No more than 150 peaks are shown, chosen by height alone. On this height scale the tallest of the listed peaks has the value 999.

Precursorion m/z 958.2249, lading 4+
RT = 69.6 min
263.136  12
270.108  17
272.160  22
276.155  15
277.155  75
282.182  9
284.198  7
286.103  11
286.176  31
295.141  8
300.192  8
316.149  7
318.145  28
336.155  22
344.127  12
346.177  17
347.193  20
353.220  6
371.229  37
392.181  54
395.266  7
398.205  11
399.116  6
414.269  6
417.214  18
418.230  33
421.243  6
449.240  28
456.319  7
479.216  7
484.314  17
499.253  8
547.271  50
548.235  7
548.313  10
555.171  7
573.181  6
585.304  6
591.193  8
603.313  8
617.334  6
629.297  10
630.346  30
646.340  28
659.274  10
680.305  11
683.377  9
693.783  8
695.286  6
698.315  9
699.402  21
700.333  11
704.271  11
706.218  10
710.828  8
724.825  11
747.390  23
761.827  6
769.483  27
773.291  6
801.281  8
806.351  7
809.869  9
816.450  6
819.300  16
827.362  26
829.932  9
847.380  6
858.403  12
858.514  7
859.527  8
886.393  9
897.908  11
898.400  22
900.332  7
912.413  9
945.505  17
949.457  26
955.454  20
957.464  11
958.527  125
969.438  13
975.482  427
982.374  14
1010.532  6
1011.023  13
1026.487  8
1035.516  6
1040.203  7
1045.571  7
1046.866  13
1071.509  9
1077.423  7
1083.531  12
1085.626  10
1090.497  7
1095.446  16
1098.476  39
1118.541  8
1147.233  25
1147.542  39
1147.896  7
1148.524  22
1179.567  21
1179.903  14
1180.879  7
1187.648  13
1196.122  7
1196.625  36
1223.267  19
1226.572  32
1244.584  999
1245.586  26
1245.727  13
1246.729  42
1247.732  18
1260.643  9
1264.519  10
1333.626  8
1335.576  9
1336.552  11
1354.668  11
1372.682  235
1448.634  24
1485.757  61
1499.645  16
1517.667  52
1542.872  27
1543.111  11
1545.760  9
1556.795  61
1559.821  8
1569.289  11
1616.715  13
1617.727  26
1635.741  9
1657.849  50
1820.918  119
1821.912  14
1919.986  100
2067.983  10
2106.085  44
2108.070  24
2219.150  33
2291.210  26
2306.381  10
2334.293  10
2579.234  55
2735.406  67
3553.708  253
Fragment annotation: y2 +EK (276.155) | y3 +A (347.193) | y4 +A (418.230) | y5 +E (547.271) | y6 +V (646.340) | y7 +T (747.390) | y9 +PM (975.482) | y10 +D (1090.497) | y11 +G (1147.542) | y12 +P (1244.584) | y13 +K (1372.682) | y14 +L (1485.757) | y15 +A (1556.795) | y16 +T (1657.849) | y17 +Y (1820.918) | y18 +V (1919.986) | y20 +SV (2106.085) | y21 +L (2219.150) | y23(2+) +TA (1196.122) | y24(2+) +E (1260.643) | y26 +SK (2735.406) | y34 (3553.708) | b2 +YL (277.155) | b3 +D (392.181) | b4 +S (479.216) | b6 +SE (695.286) | b9 +GDD (982.374) | b10 +I (1095.446) | b15(2+) (806.351) | y12-H2O (1226.572) | y13-H2O (1354.668) | b5-H2O (548.235) | b10-H2O (1077.423) | b14-H2O(2+) (761.827) | b17-NH3(2+) (897.908) | internal PGD (270.108) | internal ALS (272.160) | internal LSV-H2O (282.182) | internal TAL (286.176) | internal LSV (300.192) | internal LDS (316.149) | internal YTA-H2O (318.145) | internal YTA (336.155) | internal DPM (344.127) | internal ALSV (371.229) | internal KPGD (398.205) | internal TALK (414.269) | internal SVVY (449.240) | internal PMTVEA (629.297) | y12+i (1245.586) | y17+i (1821.912)
Interpretation: YLDSSEGDDISKETALSVVYTALKPGDPMTVEAAEK, 99%
Formula: C166H265N39O62S | Calculated monoisotopic mass: 3828.8503 Da | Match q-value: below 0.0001 | Protein match: DNA-directed RNA polymerase subunit beta (rpoB, A0A0B7GX19) | Protein positions: 315-350 | Observed mass: 3828.870 Da | Residues the ladder does not order: Y1-L2, S5-E6, G7-D9, S11-K12, T14-A15, S17-V18, P28-M29, E35-K36

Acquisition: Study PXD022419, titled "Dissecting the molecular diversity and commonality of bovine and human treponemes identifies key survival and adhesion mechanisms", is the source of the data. Sample details: organism: Treponema phagedenis; material: cell pellet. The proteins were cleaved with trypsin. Measurements were performed with Q Exactive as the instrument.